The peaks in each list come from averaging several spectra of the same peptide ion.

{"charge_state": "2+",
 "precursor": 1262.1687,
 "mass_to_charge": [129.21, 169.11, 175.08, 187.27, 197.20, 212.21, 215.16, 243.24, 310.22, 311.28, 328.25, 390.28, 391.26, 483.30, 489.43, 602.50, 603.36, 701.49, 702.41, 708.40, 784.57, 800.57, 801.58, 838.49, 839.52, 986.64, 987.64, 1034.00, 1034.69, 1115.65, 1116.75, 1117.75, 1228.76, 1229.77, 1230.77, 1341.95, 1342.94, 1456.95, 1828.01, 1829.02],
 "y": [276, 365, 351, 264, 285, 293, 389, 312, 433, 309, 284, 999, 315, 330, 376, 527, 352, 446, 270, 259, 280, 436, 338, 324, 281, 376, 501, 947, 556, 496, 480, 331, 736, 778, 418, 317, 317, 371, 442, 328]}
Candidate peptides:
#1 LTLEPAAGGEQN[Deamidated]ILEADVVLVSAGR (confidence 0.85)
#2 LTLEPAAGGEQ[Deamidated]NILEADVVLVSAGR (confidence 0.15)
Mods: deamidation on N12
Formula: C109H183N29O39
Share of listed intensity explained: 57%
Cleavages seen: 15 of 24
Order taken from the database: L1-T2, P5-A7, G8-Q11, A16-D17, S22-G24
Interpreted peaks (top candidate): 175.08 y(1), 390.28 y(4), 489.43 y(5), 602.50 y(6), 701.49 y(7), 800.57 y(8), 986.64 y(10), 1115.65 y(11), 1228.76 y(12), 1341.95 y(13), 1456.95 y(14), 1828.01 y(18), 1034.00 y(21)^2, 215.16 b(2), 328.25 b(3), 197.20 b(2)-18, 310.22 b(3)-18, 187.27 a(2), 391.26 y(4) M+1, 1342.94 y(13) M+1, 1829.02 y(18) M+1

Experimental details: The sample was prepared from Zea mays. The fragmentation method was HCD. Low-resolution MS/MS; allow 0.5 m/z on fragment masses.